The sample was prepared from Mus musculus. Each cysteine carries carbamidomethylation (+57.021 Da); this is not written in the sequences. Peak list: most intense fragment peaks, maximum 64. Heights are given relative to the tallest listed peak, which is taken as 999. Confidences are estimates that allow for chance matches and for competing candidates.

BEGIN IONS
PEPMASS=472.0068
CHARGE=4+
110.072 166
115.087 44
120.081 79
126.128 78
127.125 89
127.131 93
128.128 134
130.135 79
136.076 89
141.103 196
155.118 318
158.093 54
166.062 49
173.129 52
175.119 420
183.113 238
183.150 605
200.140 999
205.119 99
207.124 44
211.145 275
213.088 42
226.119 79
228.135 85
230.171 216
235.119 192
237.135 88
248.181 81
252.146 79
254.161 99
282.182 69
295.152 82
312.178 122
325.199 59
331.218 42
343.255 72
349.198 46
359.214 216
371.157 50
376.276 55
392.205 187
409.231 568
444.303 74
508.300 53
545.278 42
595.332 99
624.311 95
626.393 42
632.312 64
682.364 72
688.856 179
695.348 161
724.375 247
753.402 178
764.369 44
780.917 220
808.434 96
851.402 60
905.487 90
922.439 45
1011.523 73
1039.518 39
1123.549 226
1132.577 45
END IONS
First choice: NIPLAPRPGTN[Deamidated]ASSVPHR
Confidence: confident
Modified residues: deamidation on N11
Elemental formula: C81H133N27O25
Calculated mass: 1883.9966 Da
Precursor mass error: +0.8 ppm
Matched intensity: 62%
Backbone bonds with an ion: 12 of 17
Observed mass: 1883.998 Da
Annotated peaks: 110.072 is imm(H), 158.093 is y1-NH3, 175.119 is y1, 183.150 is internal-IP-CO, 200.140 is a2, 205.119 is y3 2+, 207.124 is internal-PH-CO, 211.145 is internal-IP, 228.135 is b2, 235.119 is internal-PH, 254.161 is internal-PR, 282.182 is internal-PLA, 295.152 is y2-NH3, 312.178 is y2, 325.199 is internal-APR, 371.157 is internal-PGTN[Deamidated], 392.205 is y3-NH3, 409.231 is y3, 508.300 is y4, 595.332 is y5, 624.311 is internal-PRPGTN[Deamidated], 682.364 is y6, 688.856 is y13 2+, 724.375 is y14 2+, 753.402 is y7, 780.917 is y15 2+, 851.402 is y8-NH3, 1123.549 is y11